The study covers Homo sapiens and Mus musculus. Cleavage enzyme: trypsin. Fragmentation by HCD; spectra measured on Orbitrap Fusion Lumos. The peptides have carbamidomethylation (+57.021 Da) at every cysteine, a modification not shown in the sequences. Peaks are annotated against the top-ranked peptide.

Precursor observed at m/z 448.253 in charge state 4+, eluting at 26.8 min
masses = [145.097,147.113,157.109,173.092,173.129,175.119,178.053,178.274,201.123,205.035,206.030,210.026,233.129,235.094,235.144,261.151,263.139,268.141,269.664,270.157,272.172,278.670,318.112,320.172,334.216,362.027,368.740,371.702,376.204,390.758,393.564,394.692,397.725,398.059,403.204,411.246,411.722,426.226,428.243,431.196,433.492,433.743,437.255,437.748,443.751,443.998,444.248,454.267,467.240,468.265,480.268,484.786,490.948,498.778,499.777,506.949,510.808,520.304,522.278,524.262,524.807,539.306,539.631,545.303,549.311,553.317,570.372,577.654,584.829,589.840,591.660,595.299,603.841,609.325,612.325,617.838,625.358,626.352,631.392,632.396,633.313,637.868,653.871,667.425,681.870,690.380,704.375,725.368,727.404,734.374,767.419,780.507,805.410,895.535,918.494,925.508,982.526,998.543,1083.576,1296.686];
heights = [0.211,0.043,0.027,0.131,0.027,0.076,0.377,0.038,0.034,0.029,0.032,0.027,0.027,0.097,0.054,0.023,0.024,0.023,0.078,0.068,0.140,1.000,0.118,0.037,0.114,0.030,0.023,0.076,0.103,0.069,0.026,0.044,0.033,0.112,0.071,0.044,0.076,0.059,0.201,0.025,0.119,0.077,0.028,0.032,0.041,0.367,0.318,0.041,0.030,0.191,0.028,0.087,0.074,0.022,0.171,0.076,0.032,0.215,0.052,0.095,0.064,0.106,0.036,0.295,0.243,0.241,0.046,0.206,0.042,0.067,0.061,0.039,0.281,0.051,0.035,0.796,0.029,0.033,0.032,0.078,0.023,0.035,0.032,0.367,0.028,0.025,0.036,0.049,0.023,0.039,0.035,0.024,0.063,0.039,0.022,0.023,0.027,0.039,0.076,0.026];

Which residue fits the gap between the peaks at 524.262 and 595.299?
Between the peaks lies a gap of 71.037, matching alanine (A), for which the residue mass is 71.037.

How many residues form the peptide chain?
It contains 15 residues.

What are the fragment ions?
175.119 [y1 +R], 272.172 [y2 +P], 278.670 [y4^2+ +QR], 371.702 [y6^2+ +GE], 428.243 [y7^2+ +L], 484.786 [y8^2+ +I], 520.304 [y9^2+ +A], 490.948 [y13^3+], 545.303 [y14^3+ +Y], 320.172 [b2 +RY], 467.240 [b3 +F], 524.262 [b4 +G], 595.299 [b5 +A], 376.204 [b6^2+ +R], 411.722 [b7^2+ +A], 468.265 [b8^2+ +I], 524.807 [b9^2+ +L], 553.317 [b10^2+ +G], 617.838 [b11^2+ +E], 681.870 [b12^2+ +Q], 506.949 [b13^3+ +R], 157.109 [y1-H2O], 411.246 [y3-NH3], 270.157 [y4-NH3^2+], 725.368 [y6-NH3], 589.840 [y10-NH3^2+], 625.358 [y11-NH3^2+], 653.871 [y12-NH3^2+], 727.404 [y13-NH3^2+], 734.374 [b6-NH3], 805.410 [b7-NH3], 918.494 [b8-NH3], 609.325 [b11-NH3^2+], 443.751 [p-H2O^4+], 443.998 [p-NH3^4+], 444.248 [p-NH3^4+ iso1]

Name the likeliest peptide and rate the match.
RYFGARAILGEQRPR 99%

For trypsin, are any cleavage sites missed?
2, namely after R1 and R6.